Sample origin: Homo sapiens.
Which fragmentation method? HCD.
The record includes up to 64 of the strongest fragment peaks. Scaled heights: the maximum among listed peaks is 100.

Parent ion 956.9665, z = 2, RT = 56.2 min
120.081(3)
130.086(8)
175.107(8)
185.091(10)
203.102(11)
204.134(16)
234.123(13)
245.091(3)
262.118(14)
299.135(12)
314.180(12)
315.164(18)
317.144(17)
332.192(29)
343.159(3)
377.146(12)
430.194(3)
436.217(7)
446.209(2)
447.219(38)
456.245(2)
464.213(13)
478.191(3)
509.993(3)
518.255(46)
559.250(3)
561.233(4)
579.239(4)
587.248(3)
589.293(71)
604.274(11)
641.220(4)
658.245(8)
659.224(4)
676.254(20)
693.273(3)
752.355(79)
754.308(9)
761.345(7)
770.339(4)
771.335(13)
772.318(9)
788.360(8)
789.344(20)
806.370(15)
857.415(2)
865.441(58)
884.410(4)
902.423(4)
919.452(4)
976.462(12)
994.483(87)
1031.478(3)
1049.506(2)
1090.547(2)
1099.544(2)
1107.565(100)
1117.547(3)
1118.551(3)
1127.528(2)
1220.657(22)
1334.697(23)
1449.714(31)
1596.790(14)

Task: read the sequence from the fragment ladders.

Precursor m/z 956.9665 at 2+ works out to 1911.918 Da neutral mass.

Here is the y series, read from the C-terminus and starting from water plus a proton (19.018):
y2 204.134: +185.116 = a gap that may be G + K (this step gives no order)
y3 332.192: +128.058 = Q
y4 447.219: +115.027 = D
y5 518.255: +71.036 = A
y6 589.293: +71.038 = A
y7 752.355: +163.062 = Y
y8 865.441: +113.086 = L/I
y9 994.483: +129.042 = E
y10 1107.565: +113.082 = L/I
y11 1220.657: +113.092 = L/I
y12 1334.697: +114.040 = N
y13 1449.714: +115.017 = D
y14 1596.790: +147.076 = F
From the last y ion up to MH+: 316.14 = a gap that may be C(+57.02) + R (this step gives no order)

With a proton (1.007) as the starting point, the b ladder from the N-terminus reads:
b2 203.102: +202.095 = a gap that may be A + M, or T + T (this step gives no order)
b3 317.144: +114.042 = N
b4 464.213: +147.069 = F
b5 579.239: +115.026 = D
b7 806.370: +227.131 = a gap that may be A + R, or L/I + N, or Q + V (this step gives no order)
b8 919.452: +113.082 = L/I

That gives {202.095}NFDNLLELYAADQ{185.116}; these steps do not settle the rest. Any L could be I.

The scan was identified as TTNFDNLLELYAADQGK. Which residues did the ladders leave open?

TT accounts for the 202.095 gap (calc. 202.095).
GK accounts for the 185.116 gap (calc. 185.116).
Whole peptide: calculated 1911.921 Da, measured 1911.918.

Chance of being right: 99%
Peak assignments:
  204.134 y2
  332.192 y3
  447.219 y4
  518.255 y5
  589.293 y6
  752.355 y7
  865.441 y8
  994.483 y9
  1107.565 y10
  1220.657 y11
  1334.697 y12
  1449.714 y13
  1596.790 y14
  203.102 b2
  317.144 b3
  464.213 b4
  579.239 b5
  806.370 b7
  919.452 b8
  130.086 y1-NH3
  314.180 y3-H2O
  315.164 y3-NH3
  430.194 y4-NH3
  1090.547 y10-NH3
  185.091 b2-H2O
  299.135 b3-H2O
  561.233 b5-H2O
  676.254 b6-NH3
  788.360 b7-H2O
  789.344 b7-NH3
  902.423 b8-NH3
  175.107 a2
  436.217 a4
  234.123 internal NF-CO
  262.118 internal NF
  343.159 internal DNL
  377.146 internal NFD
  456.245 internal DNLL
  478.191 internal TNFD
  120.081 imm. F